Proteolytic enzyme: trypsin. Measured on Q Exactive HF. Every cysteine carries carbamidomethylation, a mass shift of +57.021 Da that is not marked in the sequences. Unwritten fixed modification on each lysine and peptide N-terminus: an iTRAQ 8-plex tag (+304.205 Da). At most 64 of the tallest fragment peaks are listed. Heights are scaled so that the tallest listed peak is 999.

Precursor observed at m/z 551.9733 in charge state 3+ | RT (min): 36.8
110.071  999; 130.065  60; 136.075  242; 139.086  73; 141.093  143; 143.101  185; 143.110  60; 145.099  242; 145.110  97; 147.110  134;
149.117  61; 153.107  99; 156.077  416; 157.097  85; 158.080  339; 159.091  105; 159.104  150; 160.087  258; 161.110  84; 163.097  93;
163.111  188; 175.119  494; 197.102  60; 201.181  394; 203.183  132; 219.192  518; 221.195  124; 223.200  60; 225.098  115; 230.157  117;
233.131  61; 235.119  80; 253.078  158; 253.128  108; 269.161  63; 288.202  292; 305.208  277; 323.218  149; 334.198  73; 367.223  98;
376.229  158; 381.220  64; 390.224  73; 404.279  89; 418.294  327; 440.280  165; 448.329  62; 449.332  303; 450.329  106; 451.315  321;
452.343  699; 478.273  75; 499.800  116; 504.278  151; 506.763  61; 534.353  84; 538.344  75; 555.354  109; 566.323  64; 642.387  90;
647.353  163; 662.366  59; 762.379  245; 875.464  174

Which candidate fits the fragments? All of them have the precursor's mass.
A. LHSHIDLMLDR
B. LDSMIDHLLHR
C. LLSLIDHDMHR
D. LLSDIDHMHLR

Answer: A
The b and y ion matches total 10 for A, 3 for B, 2 for C and 3 for D.

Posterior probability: 99%
Peak identities: imm(H) (110.071), y1 (175.119), b4-H2O(2+) (381.220), b4(2+) (390.224), b1 (418.294), b6(2+) (504.278), y8(2+) (506.763), b2 (555.354), b3 (642.387), y5 (647.353), y6 (762.379), y7 (875.464)